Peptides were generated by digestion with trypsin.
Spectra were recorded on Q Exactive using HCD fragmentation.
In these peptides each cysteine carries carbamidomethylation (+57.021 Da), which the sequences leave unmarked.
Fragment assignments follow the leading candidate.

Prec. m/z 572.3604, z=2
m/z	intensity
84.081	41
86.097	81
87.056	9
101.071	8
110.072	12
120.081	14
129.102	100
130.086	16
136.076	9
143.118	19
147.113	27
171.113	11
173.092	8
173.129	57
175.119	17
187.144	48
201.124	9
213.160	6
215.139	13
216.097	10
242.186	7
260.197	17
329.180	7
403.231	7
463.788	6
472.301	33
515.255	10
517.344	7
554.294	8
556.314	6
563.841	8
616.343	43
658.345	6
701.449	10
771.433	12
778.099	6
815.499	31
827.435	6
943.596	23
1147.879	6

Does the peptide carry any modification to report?
No reportable modification.

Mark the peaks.
y1 147.113 | y2 260.197 | y6 701.449 | y7 815.499 | y8 943.596 | y8^2 472.301 | b2 201.124 | b7 771.433 | y1-H2O 129.102 | y1-NH3 130.086 | y2-H2O 242.186 | y8-NH3^2 463.788 | a2 173.129 | p-NH3^2 563.841 | internal NT 216.097 | internal TNL 329.180 | imm. K-NH3 84.081 | imm. L/I 86.097 | imm. N 87.056

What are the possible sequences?
1) SLKNTNLILK, 0.99